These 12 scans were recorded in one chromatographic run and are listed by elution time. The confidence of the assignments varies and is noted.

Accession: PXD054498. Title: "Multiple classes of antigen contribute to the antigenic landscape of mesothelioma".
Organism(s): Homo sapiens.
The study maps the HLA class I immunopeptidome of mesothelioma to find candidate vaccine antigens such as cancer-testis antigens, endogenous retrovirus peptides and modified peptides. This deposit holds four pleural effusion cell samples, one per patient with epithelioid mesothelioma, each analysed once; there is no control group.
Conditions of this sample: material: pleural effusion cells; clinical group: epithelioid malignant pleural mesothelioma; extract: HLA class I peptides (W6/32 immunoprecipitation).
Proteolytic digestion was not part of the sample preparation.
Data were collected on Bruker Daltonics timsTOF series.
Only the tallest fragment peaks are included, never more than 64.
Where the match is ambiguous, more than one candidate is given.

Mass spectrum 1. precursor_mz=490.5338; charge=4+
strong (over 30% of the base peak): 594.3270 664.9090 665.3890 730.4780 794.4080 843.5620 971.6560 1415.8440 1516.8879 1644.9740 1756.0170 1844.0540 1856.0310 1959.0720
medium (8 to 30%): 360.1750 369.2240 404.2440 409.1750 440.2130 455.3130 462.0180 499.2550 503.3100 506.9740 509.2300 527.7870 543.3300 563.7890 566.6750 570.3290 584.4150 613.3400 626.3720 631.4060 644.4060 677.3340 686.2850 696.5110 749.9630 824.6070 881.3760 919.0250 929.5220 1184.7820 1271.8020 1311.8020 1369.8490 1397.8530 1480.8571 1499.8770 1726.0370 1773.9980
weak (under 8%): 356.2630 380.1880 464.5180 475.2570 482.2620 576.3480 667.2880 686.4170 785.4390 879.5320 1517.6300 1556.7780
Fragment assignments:
404.24: y_3
503.31: y_4
631.41: y_5
730.48: y_6
843.56: y_7
971.66: y_8
1184.78: y_10
1271.80: y_11
664.91: y_12^2
1415.84: y_13
1516.89: y_14
1644.97: y_15
1774.00: y_16
462.02: y_17^4
1311.80: y_12-NH3
1397.85: y_13-H2O
1499.88: y_14-NH3
749.96: y_14-H2O^2
1756.02: y_16-H2O
356.26: internal KVK
ID: NAEKTSGSNVKIVKVKKE
Probability: 0.99
Error: -5.1 ppm
Cleavages seen: 14 of 17
Observed mass: 1958.106 Da

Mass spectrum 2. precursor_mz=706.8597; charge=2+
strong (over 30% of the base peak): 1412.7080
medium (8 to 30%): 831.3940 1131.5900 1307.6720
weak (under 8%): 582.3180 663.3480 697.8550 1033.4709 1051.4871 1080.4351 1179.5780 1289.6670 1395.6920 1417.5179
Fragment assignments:
582.32: y_5
831.39: b_7
1051.49: b_9
1179.58: b_10
1307.67: b_11
1033.47: b_9-H2O
1289.67: b_11-H2O
697.86: parent-H2O^2
1412.71: parent
ID: MERLSVDYGKKS
Probability: 0.90
Error: -5.7 ppm
Cleavages seen: 4 of 11
Observed mass: 1411.705 Da

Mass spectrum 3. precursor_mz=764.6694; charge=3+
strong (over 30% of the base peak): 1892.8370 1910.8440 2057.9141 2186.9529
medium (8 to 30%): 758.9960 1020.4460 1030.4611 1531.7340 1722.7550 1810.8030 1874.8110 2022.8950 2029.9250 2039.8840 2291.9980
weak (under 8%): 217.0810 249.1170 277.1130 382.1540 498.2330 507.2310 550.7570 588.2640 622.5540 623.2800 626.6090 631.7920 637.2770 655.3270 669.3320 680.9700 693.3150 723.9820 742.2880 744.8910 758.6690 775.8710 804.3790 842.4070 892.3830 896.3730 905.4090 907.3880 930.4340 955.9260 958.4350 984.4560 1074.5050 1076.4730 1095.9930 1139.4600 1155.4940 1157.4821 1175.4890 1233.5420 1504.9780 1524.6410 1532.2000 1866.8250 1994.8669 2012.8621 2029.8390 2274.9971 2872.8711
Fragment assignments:
382.15: y_3
742.29: y_7
1175.49: y_10
588.26: y_10^2
631.79: y_11^2
842.41: b_7
1030.46: b_9
775.87: b_13^2
804.38: b_14^2
1722.76: b_15
905.41: b_16^2
1910.84: b_17
955.93: b_17^2
2057.91: b_18
2186.95: b_19
217.08: y_2-H2O
1157.48: y_10-H2O
637.28: b_5-NH3
507.23: b_9-NH3^2
550.76: b_10-NH3^2
896.37: b_16-H2O^2
1892.84: b_17-H2O
2039.88: b_18-H2O
1020.45: b_18-H2O^2
2029.93: a_18
758.67: parent-H2O^3
759.00: parent-NH3^3
2292.00: parent
277.11: internal FE
ID: YSKQFTSSTSYNRGDSTFES
Probability: 0.99
Error: -5.0 ppm
Cleavages seen: 10 of 19
Observed mass: 2290.986 Da

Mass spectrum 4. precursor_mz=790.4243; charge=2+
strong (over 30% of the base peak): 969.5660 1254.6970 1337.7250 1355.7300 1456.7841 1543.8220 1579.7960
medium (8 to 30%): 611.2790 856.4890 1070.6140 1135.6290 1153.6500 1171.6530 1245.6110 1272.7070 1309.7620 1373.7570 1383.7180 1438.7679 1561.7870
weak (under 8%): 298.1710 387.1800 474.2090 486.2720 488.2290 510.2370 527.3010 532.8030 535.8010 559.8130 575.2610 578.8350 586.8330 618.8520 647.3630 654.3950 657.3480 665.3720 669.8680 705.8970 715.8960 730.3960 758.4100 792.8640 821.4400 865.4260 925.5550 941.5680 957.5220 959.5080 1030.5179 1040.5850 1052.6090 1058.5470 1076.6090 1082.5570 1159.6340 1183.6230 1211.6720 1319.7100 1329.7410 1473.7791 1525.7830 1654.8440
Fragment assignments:
510.24: y_5
611.28: y_6
1082.56: y_10
1183.62: y_11
1383.72: y_13
298.17: b_3
654.40: b_6
856.49: b_8
969.57: b_9
1070.61: b_10
535.80: b_10^2
1171.65: b_11
1272.71: b_12
1373.76: b_13
1052.61: b_10-H2O
527.30: b_10-NH3^2
1153.65: b_11-H2O
1254.70: b_12-H2O
1355.73: b_13-H2O
1456.78: b_14-H2O
941.57: a_9
ID: PVTVTRTTITTTTTS
Probability: 0.99
Error: -7.9 ppm
Cleavages seen: 11 of 14
Observed mass: 1578.834 Da

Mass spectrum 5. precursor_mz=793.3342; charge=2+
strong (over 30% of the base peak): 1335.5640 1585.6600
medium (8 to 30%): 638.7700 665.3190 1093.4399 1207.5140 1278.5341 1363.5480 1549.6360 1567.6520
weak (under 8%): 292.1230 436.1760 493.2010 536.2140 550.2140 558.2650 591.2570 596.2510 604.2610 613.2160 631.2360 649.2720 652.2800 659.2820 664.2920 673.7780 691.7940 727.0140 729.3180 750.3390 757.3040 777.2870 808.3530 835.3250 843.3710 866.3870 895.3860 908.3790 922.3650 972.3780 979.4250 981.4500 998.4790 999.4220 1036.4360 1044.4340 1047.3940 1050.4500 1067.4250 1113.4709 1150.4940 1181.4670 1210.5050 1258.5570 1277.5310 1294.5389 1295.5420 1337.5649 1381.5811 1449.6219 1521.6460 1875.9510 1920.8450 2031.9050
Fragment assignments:
292.12: y_2
436.18: y_4
493.20: y_5
550.21: y_6
835.33: y_11
922.37: y_12
1050.45: y_13
1181.47: y_14
591.26: y_14^2
1278.53: y_15
1335.56: y_16
536.21: b_5
664.29: b_6
808.35: b_8
979.43: b_11
1036.44: b_12
1093.44: b_13
1150.49: b_14
1207.51: b_15
604.26: b_15^2
1294.54: b_16
1381.58: b_17
659.28: y_16-H2O^2
1277.53: b_16-NH3
638.77: b_16-H2O^2
1363.55: b_17-H2O
1585.66: parent
558.27: internal PMKSGG
1295.54: b_16 iso1
ID: SYGPMKSGGGGGGGGSSW
Probability: 0.99
Error: -5.6 ppm
Cleavages seen: 14 of 17
Observed mass: 1584.654 Da

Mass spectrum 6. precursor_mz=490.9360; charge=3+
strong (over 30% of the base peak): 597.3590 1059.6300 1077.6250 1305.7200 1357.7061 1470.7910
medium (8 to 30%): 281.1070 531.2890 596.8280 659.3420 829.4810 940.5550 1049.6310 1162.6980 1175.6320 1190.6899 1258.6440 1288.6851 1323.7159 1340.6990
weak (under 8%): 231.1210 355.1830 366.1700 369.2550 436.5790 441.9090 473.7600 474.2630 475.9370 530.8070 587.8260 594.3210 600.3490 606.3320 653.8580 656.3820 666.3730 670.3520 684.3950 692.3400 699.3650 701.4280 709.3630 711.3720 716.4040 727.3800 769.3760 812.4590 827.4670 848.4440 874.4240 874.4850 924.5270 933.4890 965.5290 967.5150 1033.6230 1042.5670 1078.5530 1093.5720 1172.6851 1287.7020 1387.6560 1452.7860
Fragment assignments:
281.11: y_2
659.34: y_5
874.42: y_7
1258.64: y_10
1357.71: y_11
369.26: b_3
597.36: b_5
684.40: b_6
812.46: b_7
940.56: b_8
1077.63: b_9
1190.69: b_10
1305.72: b_11
769.38: y_6-H2O
1340.70: y_11-NH3
670.35: y_11-H2O^2
666.37: b_6-H2O
1059.63: b_9-H2O
530.81: b_9-NH3^2
1172.69: b_10-H2O
1287.70: b_11-H2O
1288.69: b_11-NH3
1162.70: a_10
1470.79: parent
366.17: internal HID
ID: IVRLDSQKHIDF
Probability: 0.99
Error: -8.8 ppm
Cleavages seen: 10 of 11
Observed mass: 1469.786 Da

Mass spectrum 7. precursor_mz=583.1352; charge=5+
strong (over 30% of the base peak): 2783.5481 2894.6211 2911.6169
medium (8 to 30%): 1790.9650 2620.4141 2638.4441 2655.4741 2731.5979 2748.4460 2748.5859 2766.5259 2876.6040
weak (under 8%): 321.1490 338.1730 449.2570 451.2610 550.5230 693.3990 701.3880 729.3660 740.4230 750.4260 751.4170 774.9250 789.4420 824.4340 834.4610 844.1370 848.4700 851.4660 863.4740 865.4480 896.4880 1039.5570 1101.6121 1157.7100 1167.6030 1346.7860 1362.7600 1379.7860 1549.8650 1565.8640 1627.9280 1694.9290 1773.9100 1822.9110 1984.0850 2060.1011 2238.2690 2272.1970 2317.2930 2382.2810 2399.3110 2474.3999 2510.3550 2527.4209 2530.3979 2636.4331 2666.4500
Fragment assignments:
338.17: y_2
451.26: y_3
693.40: y_5
750.43: y_6
851.47: y_7
1379.79: y_11
1565.86: y_12
1790.97: y_14
2399.31: y_19
2527.42: y_20
2655.47: y_21
2783.55: y_22
1346.79: b_11
740.42: b_18^3
321.15: y_2-NH3
1362.76: y_11-NH3
774.93: y_12-NH3^2
1984.09: y_16-NH3
2382.28: y_19-NH3
2510.36: y_20-NH3
2638.44: y_21-NH3
2766.53: y_22-NH3
1627.93: b_13-H2O
1101.61: b_18-NH3^2
2911.62: parent
ID: KKQKQNRPIPQWIRMKTGNKIRY
Probability: 0.99
Error: -7.1 ppm
Cleavages seen: 12 of 22
Observed mass: 2910.640 Da

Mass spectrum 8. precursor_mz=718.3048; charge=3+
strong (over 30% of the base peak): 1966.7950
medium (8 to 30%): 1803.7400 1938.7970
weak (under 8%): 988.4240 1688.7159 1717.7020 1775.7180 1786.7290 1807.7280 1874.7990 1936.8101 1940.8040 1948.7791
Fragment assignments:
1874.80: y_14
988.42: b_7
1803.74: b_13
1966.80: b_14
1786.73: b_13-NH3
1948.78: b_14-H2O
1938.80: a_14
ID: YDFQRDYYDRMYSYPA
Probability: 0.90
Error: -3.3 ppm
Cleavages seen: 4 of 15
Observed mass: 2151.893 Da

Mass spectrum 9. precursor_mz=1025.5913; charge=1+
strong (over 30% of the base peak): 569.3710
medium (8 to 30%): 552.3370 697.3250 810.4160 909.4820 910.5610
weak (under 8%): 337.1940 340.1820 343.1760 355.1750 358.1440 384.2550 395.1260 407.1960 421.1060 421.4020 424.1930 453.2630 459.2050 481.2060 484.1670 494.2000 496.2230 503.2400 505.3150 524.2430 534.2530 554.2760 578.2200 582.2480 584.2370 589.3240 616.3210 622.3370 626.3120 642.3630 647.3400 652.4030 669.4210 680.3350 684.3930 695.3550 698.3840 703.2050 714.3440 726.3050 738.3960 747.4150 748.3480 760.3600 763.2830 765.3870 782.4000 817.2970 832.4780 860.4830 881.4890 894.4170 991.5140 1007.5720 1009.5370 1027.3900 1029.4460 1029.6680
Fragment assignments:
569.37: y_5
684.39: y_6
910.56: y_8
554.28: b_5
738.40: b_7
1007.57: parent-H2O
ID: DIIDPAILR
Probability: 0.50
Other possibilities: DILDPALLR (prob. 0.30); DLIDPALLR (prob. 0.15)
Observed mass: 1024.584 Da

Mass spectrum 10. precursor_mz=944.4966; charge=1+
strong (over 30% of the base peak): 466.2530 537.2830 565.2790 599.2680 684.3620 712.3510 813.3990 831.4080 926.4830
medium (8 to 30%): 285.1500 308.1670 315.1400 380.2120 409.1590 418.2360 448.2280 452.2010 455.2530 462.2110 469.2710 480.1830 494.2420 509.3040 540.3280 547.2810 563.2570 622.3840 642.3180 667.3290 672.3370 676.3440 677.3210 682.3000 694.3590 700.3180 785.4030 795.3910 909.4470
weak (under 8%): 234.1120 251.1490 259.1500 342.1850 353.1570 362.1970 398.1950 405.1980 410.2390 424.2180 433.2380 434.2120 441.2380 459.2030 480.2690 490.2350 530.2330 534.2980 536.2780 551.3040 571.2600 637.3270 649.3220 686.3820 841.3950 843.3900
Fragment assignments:
380.21: y_3
637.33: y_5
694.36: y_6
831.41: y_7
251.15: b_2
308.17: b_3
494.24: b_4
565.28: b_5
712.35: b_6
813.40: b_7
433.24: y_4-H2O
676.34: y_6-H2O
547.28: b_5-H2O
795.39: b_7-H2O
466.25: a_4
537.28: a_5
684.36: a_6
785.40: a_7
926.48: parent-H2O
315.14: internal GWA
452.20: internal HGWA
462.21: internal GWAF
ID: LHGWAFTL
Probability: 0.99
Error: -2.4 ppm
Cleavages seen: 7 of 7
Observed mass: 943.489 Da

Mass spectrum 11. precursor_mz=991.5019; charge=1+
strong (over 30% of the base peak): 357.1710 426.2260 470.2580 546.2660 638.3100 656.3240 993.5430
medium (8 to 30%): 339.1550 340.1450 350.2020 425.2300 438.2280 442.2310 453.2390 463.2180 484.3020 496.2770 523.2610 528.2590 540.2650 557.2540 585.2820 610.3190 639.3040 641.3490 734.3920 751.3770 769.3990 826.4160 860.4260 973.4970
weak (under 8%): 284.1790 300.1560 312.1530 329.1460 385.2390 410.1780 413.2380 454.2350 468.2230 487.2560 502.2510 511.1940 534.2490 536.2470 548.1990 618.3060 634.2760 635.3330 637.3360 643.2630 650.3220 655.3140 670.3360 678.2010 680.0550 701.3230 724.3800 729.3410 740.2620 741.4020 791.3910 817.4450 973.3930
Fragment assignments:
635.33: y_6
734.39: y_7
357.17: b_3
470.26: b_4
656.32: b_6
769.40: b_7
826.42: b_8
453.24: b_4-NH3
638.31: b_6-H2O
639.30: b_6-NH3
751.38: b_7-H2O
741.40: a_7
973.50: parent-H2O
300.16: internal LAD
413.24: internal EVLA
454.24: b_4-NH3 iso1
ID: QEVLADIGF
Probability: 0.99
Error: -7.7 ppm
Cleavages seen: 6 of 8
Observed mass: 990.495 Da

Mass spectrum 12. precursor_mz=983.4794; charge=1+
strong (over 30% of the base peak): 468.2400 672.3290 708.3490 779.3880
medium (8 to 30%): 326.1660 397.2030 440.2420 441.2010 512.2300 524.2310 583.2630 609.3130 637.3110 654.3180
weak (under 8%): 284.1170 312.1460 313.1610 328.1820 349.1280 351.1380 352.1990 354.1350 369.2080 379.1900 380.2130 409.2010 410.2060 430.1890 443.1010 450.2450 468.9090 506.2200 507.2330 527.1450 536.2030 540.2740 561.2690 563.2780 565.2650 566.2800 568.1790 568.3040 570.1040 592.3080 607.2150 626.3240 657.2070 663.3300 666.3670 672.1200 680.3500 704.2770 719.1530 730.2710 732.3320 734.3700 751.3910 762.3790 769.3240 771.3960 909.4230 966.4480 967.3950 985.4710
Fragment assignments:
672.33: y_6
771.40: y_7
409.20: b_4
524.23: b_5
637.31: b_6
708.35: b_7
779.39: b_8
654.32: y_6-H2O
506.22: b_5-H2O
609.31: a_6
680.35: a_7
751.39: a_8
966.45: parent-NH3
326.17: internal PDL
397.20: internal PDLA
468.24: internal PDLAA
ID: DPVPDLAAW
Probability: 0.99
Error: -3.9 ppm
Cleavages seen: 7 of 8
Observed mass: 982.472 Da